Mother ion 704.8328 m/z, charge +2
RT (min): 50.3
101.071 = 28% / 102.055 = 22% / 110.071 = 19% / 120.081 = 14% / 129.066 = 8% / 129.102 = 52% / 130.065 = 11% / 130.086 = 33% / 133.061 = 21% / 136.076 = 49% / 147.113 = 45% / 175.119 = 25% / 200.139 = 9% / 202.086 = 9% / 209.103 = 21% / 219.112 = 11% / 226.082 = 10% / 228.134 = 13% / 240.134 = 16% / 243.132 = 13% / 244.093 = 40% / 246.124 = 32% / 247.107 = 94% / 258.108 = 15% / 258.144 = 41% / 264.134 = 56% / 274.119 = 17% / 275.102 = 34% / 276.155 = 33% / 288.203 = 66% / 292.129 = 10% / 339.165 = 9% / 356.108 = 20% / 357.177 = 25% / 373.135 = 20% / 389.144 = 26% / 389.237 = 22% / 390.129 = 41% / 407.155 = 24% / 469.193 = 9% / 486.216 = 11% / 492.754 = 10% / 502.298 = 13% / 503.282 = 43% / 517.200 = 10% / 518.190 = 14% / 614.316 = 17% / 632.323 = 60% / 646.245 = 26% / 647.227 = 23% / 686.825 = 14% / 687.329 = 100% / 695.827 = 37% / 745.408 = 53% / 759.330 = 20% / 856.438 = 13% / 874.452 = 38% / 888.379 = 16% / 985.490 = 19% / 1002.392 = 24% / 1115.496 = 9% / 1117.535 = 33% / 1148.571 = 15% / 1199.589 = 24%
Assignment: QYDQEIENLEK - very strong
Elemental formula: C60H93N15O24
Calculated mass: 1407.6518 Da
Mass error: -0.5 ppm
Backbone bonds with an ion: 9 of 10
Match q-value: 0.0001
Source protein: STE20-like serine/threonine-protein kinase (SLK, Q9H2G2)
Taxon: Homo sapiens
Measured neutral mass: 1407.651 Da
Stretches of unproven order: Q1-Y2
Ion assignments: 147.113 is y1; 276.155 is y2; 389.237 is y3; 503.282 is y4; 632.323 is y5; 745.408 is y6; 874.452 is y7; 1117.535 is y9; 292.129 is b2; 407.155 is b3; 129.102 is y1-H2O; 130.086 is y1-NH3; 258.144 is y2-H2O; 614.316 is y5-H2O; 856.438 is y7-H2O; 985.490 is y8-NH3; 492.754 is y8-H2O^2+; 274.119 is b2-H2O; 275.102 is b2-NH3; 389.144 is b3-H2O; 390.129 is b3-NH3; 517.200 is b4-H2O; 518.190 is b4-NH3; 646.245 is b5-H2O; 647.227 is b5-NH3; 759.330 is b6-H2O; 888.379 is b7-H2O; 1115.496 is b9-H2O; 101.071 is a1; 264.134 is a2; 695.827 is parent-H2O^2+; 200.139 is internal NL-CO; 228.134 is internal NL; 243.132 is internal EI; 244.093 is internal DQ; 258.108 is internal QE; 339.165 is internal IEN-H2O; 357.177 is internal IEN; 373.135 is internal DQE; 486.216 is internal DQEI; 102.055 is imm. E; 136.076 is imm. Y

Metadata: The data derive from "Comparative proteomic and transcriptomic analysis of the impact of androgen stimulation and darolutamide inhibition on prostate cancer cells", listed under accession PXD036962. This sample is of Homo sapiens origin. Experimental condition: strain: VCaP; material: prostate cancer cell line. Protease: trypsin. Fragmentation was carried out by HCD, with Q Exactive Plus as the instrument.